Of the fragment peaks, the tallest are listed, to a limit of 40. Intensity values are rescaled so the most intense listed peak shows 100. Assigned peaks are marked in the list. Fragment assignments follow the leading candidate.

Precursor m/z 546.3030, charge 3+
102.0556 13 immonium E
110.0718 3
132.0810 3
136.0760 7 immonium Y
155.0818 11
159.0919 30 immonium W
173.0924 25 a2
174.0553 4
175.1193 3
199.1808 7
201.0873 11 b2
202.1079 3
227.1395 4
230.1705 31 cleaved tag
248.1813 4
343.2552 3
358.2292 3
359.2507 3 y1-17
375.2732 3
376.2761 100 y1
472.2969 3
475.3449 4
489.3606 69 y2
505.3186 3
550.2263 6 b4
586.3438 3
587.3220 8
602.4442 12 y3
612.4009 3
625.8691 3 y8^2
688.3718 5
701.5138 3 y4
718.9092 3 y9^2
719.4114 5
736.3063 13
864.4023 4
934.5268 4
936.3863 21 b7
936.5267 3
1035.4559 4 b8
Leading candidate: AEWYRDDVLLK(tmt)
Match confidence: 0.99
Error: +2.9 ppm | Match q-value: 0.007 | Protein match: Myomesin 2 (Myom2, Q14BI5) | Position in protein: 314-324 | Species: Mus musculus | Precursor neutral mass: 1635.887 Da | Order not fixed by the main ion series: A1-E2, R5-D7

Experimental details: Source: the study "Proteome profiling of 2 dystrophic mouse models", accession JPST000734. Origin (species): Mus musculus. Proteolysis: trypsin. Fragmentation was carried out by HCD, with Q Exactive as the instrument.